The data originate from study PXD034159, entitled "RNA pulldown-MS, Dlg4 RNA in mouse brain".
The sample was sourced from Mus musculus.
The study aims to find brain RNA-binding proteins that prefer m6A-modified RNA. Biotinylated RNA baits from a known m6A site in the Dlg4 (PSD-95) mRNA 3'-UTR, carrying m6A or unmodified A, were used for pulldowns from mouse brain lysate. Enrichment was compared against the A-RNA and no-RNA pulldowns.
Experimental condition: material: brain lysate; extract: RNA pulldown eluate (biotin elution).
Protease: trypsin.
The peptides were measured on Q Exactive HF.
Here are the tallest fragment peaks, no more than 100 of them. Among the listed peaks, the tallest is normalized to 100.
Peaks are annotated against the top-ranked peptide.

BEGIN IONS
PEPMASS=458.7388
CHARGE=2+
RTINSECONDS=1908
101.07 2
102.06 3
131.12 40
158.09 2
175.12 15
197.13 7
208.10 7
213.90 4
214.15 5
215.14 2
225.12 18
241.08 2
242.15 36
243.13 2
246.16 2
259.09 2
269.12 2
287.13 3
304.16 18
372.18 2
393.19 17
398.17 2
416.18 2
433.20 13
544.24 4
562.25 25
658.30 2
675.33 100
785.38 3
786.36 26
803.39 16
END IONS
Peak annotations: y1 +R (175.12), y2 +E (304.16), y3 +E (433.20), y4 +E (562.25), y5 +L (675.33), y6 +Q (803.39), b2 +LQ (242.15), y1-17 (158.09), y2-17 (287.13), y3-17 (416.18), y4-18 (544.24), y5-17 (658.30), y6-18 (785.38), y6-17 (786.36), y6-18^2 (393.19), b2-17 (225.12), a2 (214.15), int. LE-28 (215.14), int. EE-18 (241.08), int. LE (243.13), int. EE (259.09), int. LEE (372.18), Imm-Q (101.07), Imm-E (102.06)
Ranking: {"LQLEEER": "99%"}
Mods: none
Formula: C38H65N11O15
Precursor error: -3.4 ppm
Explained intensity: 83%
Observed mass: 915.463 Da